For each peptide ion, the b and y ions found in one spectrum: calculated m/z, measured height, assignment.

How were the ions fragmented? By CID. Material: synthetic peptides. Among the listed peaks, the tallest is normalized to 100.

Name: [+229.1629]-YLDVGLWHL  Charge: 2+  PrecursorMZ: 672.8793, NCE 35
269.161|24 [y_2]
393.234|2 [b_1]
420.224|1 [y_7++]
455.240|11 [y_3]
506.318|2 [b_2]
568.324|1 [y_4]
607.332|100 [b_8++]
621.345|58 [b_3]
625.346|4 [y_5]
720.413|8 [b_4]
724.414|34 [y_6]
777.434|14 [b_5]
839.441|1 [y_7]
890.518|64 [b_6]
952.525|2 [y_8]
1076.598|86 [b_7]

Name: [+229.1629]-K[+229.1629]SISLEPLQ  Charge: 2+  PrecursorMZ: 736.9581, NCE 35
260.160|5 [y_2]
357.213|31 [y_3]
437.792|17 [b_4++]
486.256|3 [y_4]
494.334|14 [b_5++]
558.855|69 [b_6++]
587.428|7 [b_1]
607.381|57 [b_7++]
663.924|59 [b_8++]
674.460|4 [b_2]
686.372|1 [y_6]
787.544|9 [b_3]
874.576|8 [b_4]
987.660|16 [b_5]
1116.703|100 [b_6]
1326.840|6 [b_8]

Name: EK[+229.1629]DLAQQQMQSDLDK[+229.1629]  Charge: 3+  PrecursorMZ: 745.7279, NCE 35
302.697|1 [y_3++]
360.210|1 [y_4++]
376.276|22 [y_1]
403.727|1 [y_5++]
457.761|3 [b_6++]
467.756|2 [y_6++]
487.308|3 [b_2]
491.303|23 [y_2]
521.790|4 [b_7++]
533.276|5 [y_7++]
585.819|11 [b_8++]
597.305|4 [y_8++]
602.335|4 [b_3]
604.387|16 [y_3]
651.340|21 [b_9++]
661.335|7 [y_9++]
715.419|48 [b_4]
719.414|38 [y_4]
725.364|100 [y_10++]
758.885|4 [b_11++]
760.882|2 [y_11++]
786.456|10 [b_5]
806.446|28 [y_5]
816.398|17 [b_12++]
817.424|8 [y_12++]
872.940|22 [b_13++]
874.938|3 [y_13++]
914.514|8 [b_6]
930.454|16 [b_14++]
934.504|14 [y_6]
1042.573|5 [b_7]
1053.567|1 [y_14++]
1065.545|9 [y_7]
1170.632|3 [b_8]
1193.603|3 [y_8]
1301.672|2 [b_9]

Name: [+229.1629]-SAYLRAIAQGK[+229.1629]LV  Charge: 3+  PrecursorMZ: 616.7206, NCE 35
231.170|8 [y_2]
317.202|21 [b_1]
387.258|17 [y_5++]
388.239|12 [b_2]
410.748|62 [b_5++]
446.266|29 [b_6++]
502.808|25 [b_7++]
538.327|21 [b_8++]
551.303|58 [b_3]
588.428|100 [y_3]
592.887|17 [y_9++]
602.356|54 [b_9++]
630.867|8 [b_10++]
645.450|87 [y_4]
649.430|17 [y_10++]
664.387|33 [b_4]
730.961|79 [y_11++]
766.480|83 [y_12++]
773.508|58 [y_5]
809.496|83 [b_11++]
844.545|71 [y_6]
957.629|17 [y_7]
1004.609|8 [b_7]
1028.667|33 [y_8]
1075.646|12 [b_8]
1203.705|8 [b_9]

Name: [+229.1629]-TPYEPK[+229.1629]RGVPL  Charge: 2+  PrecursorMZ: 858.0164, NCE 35
331.218|23 [b_1]
498.332|10 [y_7++]
541.346|3 [y_5]
562.853|4 [y_8++]
591.334|5 [b_3]
644.385|2 [y_9++]
665.898|18 [b_7++]
692.911|49 [y_10++]
694.409|23 [b_8++]
720.377|34 [b_4]
743.943|100 [b_9++]
792.469|6 [b_10++]
995.656|49 [y_7]
1124.699|5 [y_8]
1174.687|3 [b_6]
1287.762|3 [y_9]
1384.815|66 [y_10]
1486.878|7 [b_9]

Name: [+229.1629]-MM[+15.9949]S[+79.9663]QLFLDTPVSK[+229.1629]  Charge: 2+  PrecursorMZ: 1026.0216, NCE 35
361.211|3 [b_1]
376.276|22 [y_1]
463.308|14 [y_2]
508.246|3 [b_2]
562.376|4 [y_3]
568.332|3 [y_8++]
624.874|3 [y_9++]
659.429|37 [y_4]
675.244|5 [b_3]
760.477|100 [y_5]
772.402|4 [y_11++]
803.303|5 [b_4]
845.920|2 [y_12++]
875.504|26 [y_6]
916.387|18 [b_5]
988.588|43 [y_7]
1063.456|11 [b_6]
1135.656|20 [y_8]
1176.540|18 [b_7]
1248.740|7 [y_9]
1291.567|41 [b_8]
1376.799|15 [y_10]
1392.614|3 [b_9]
1489.667|1 [b_10]
1543.797|2 [y_11]
1588.735|2 [b_11]
1675.767|1 [b_12]
1690.832|2 [y_12]

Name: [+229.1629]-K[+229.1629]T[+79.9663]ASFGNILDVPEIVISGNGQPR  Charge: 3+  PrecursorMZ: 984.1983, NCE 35
358.178|1 [y_7++]
400.230|2 [y_3]
414.720|2 [y_8++]
457.252|3 [y_4]
463.759|2 [b_4++]
520.796|1 [y_10++]
537.293|3 [b_5++]
565.804|2 [b_6++]
571.295|4 [y_5]
585.317|1 [y_11++]
587.428|2 [b_1]
622.826|9 [b_7++]
628.316|10 [y_6]
633.844|4 [y_12++]
679.368|15 [b_8++]
683.378|5 [y_13++]
715.348|16 [y_7]
735.910|19 [b_9++]
740.891|3 [y_14++]
768.442|3 [b_2]
793.423|100 [b_10++]
797.433|3 [y_15++]
828.432|24 [y_8]
839.479|4 [b_3]
842.957|88 [b_11++]
853.975|6 [y_16++]
891.484|20 [b_12++]
910.997|6 [y_17++]
926.511|8 [b_4]
927.501|22 [y_9]
939.508|7 [y_18++]
956.005|32 [b_13++]
1012.547|13 [b_14++]
1040.585|9 [y_10]
1056.558|3 [y_20++]
1062.081|8 [b_15++]
1073.580|3 [b_5]
1118.623|8 [b_16++]
1130.601|2 [b_6]
1162.139|2 [b_17++]
1169.627|5 [y_11]
1182.583|2 [y_22++]
1190.650|2 [b_18++]
1244.644|2 [b_7]
1247.672|3 [b_19++]
1266.680|93 [y_12]
1276.182|2 [b_20++]
1340.212|10 [b_21++]
1357.728|2 [b_8]
1365.749|16 [y_13]
1388.738|2 [b_22++]
1470.812|1 [b_9]
1480.775|10 [y_14]
1585.839|3 [b_10]
1593.859|6 [y_15]
1684.908|6 [b_11]
1706.944|1 [y_16]

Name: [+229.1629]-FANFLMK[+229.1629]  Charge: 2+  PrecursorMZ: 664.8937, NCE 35
376.276|66 [y_1]
377.239|75 [b_1]
448.276|44 [b_2]
476.778|14 [y_6++]
507.316|81 [y_2]
562.319|58 [b_3]
620.400|69 [y_3]
709.387|65 [b_4]
767.469|56 [y_4]
822.471|66 [b_5]
881.512|75 [y_5]
952.549|100 [y_6]
953.512|83 [b_6]